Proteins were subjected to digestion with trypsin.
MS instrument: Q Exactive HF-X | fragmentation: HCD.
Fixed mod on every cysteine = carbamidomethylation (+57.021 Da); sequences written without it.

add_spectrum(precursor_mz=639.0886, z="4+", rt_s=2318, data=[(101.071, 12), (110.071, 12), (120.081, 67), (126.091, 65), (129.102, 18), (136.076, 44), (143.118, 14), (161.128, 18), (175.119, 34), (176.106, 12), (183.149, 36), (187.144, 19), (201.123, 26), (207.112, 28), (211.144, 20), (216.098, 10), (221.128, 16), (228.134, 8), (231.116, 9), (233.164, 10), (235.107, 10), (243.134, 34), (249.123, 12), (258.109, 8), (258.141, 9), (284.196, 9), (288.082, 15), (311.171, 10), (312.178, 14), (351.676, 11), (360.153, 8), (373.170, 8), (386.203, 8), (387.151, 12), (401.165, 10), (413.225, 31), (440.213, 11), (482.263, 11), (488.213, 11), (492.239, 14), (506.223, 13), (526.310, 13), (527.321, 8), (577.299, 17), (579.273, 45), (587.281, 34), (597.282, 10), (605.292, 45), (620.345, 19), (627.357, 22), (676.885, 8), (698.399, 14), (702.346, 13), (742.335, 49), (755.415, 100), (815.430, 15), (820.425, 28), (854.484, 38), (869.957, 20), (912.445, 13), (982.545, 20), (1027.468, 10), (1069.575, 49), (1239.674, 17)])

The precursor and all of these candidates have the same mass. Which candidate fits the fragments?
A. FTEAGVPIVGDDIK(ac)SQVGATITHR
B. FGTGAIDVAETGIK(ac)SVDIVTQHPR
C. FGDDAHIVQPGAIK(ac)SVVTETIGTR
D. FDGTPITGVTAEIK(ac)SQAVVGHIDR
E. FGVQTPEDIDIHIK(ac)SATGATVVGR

A fits best.

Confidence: 99%
Assignments: 101.071 = imm Q; 110.071 = imm H; 120.081 = imm F; 126.091 = imm K(ac)-NH3; 143.118 = imm K(ac); 175.119 = y_1; 176.106 = y_4^3+; 183.149 = int(PI-CO); 211.144 = int(PI); 216.098 = int(SQ); 221.128 = a_2; 228.134 = int(QV); 249.123 = b_2; 258.109 = int(EAG); 284.196 = int(IK(ac)); 288.082 = int(GDD); 312.178 = y_2; 360.153 = b_3-H2O; 386.203 = int(K(ac)SQ); 387.151 = int(VGDD); 401.165 = int(GDDI); 413.225 = y_3; 482.263 = int(PIVGD); 488.213 = b_5-H2O; 506.223 = b_5; 526.310 = y_4; 577.299 = a_6; 587.281 = b_6-H2O; 605.292 = b_6; 620.345 = y_11^2+; 627.357 = y_5; 676.885 = y_12^2+; 698.399 = y_6; 702.346 = b_7; 755.415 = y_7; 815.430 = b_8; 820.425 = y_15^2+; 854.484 = y_8; 869.957 = y_16^2+; 982.545 = y_9; 1069.575 = y_10; 1239.674 = y_11